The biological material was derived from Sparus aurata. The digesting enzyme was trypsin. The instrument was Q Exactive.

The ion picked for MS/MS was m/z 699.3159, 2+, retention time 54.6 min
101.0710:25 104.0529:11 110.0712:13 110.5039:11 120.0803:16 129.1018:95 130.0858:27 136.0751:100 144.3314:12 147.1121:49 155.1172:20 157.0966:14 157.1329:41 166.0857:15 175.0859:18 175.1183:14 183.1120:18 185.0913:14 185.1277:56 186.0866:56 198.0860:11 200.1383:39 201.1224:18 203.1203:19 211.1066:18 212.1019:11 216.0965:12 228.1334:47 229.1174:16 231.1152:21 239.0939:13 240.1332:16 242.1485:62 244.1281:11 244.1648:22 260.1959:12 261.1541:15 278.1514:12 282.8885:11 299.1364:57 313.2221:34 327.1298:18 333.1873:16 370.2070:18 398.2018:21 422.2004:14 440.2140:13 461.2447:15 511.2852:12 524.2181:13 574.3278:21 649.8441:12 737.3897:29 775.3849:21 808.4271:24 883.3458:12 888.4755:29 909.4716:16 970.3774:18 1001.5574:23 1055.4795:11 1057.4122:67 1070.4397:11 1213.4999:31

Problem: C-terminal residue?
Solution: Lysine, K.

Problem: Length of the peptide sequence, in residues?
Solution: It has 13 residues.

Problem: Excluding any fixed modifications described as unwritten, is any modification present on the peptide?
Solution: Negative.

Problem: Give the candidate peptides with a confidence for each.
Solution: IAGVSSTEEMDMK [99%]

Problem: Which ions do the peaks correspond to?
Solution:
147.1121  y(1) +K
278.1514  y(2) +M
524.2181  y(4) +MD
883.3458  y(7) +TEE
970.3774  y(8) +S
1057.4122  y(9) +S
1213.4999  y(11) +GV
185.1277  b(2) +IA
242.1485  b(3) +G
129.1018  y(1)-H2O
130.0858  y(1)-NH3
157.1329  a(2)
228.1334  int AGV
244.1281  int GVS
104.0529  Imm-M